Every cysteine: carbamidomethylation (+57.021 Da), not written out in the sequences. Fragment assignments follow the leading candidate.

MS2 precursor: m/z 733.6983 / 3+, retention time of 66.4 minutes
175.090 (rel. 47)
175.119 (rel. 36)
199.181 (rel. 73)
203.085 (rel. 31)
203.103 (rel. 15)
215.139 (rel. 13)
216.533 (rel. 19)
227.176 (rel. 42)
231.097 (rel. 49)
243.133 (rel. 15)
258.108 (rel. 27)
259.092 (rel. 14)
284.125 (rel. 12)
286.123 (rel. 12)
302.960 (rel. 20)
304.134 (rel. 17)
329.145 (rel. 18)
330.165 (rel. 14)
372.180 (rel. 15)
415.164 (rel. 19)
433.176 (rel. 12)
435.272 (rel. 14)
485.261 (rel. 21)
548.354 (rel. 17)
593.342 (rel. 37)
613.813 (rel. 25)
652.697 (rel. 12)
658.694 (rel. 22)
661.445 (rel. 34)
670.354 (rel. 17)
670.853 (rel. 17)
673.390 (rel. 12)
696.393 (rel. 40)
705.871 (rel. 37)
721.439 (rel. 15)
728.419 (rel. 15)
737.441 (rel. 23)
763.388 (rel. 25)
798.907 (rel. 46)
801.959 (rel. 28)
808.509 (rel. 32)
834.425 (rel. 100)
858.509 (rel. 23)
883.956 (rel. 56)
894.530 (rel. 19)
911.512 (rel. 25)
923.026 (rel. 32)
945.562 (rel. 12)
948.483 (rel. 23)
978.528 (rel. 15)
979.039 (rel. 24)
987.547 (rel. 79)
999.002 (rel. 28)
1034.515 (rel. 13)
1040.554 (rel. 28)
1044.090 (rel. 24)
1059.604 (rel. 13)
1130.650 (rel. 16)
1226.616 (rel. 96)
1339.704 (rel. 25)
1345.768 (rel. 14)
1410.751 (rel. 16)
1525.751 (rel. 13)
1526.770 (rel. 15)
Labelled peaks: 834.425 is y15²⁺; 1226.616 is y10; 883.956 is y16²⁺; 231.097 is internal-TE; 175.090 is a2; 798.907 is y14²⁺; 593.342 is y5; 705.871 is y12²⁺; 175.119 is y1; 203.085 is b2; 1040.554 is y8; 999.002 is y18²⁺; 258.108 is internal-AAD; 1339.704 is y11; 613.813 is y10²⁺; 763.388 is y13²⁺; 911.512 is y7; 948.483 is y17²⁺; 415.164 is b4-H2O; 329.145 is internal-AADA; 670.853 is y11²⁺ isotope; 670.354 is y11²⁺; 304.134 is b3; 1410.751 is y12; 203.103 is internal-TE-CO; 721.439 is y6; 330.165 is internal-TEV; 259.092 is internal-EE; 1525.751 is y13; 1034.515 is y19²⁺; 286.123 is b3-H2O; 433.176 is b4
Match: MATEVAADALGEEW[+3.9949]KGYVVR
Confidence: 90%
Calculated mass: 2198.0678 Da
Mass error: +2.4 ppm
Bond coverage: 15 of 19
Organism: Homo sapiens
Precursor neutral mass: 2198.073 Da
Residues the ladder does not order: G11-E12, G16-V19

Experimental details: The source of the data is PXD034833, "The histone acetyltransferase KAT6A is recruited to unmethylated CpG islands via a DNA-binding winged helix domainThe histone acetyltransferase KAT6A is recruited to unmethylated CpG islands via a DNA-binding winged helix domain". Sample from Homo sapiens. Sample details: strain: HEK293; material: cells; extract: FLAG immunoprecipitation. The sample was digested using trypsin. The measurements used Q Exactive HF as the mass spectrometer and HCD for fragmentation.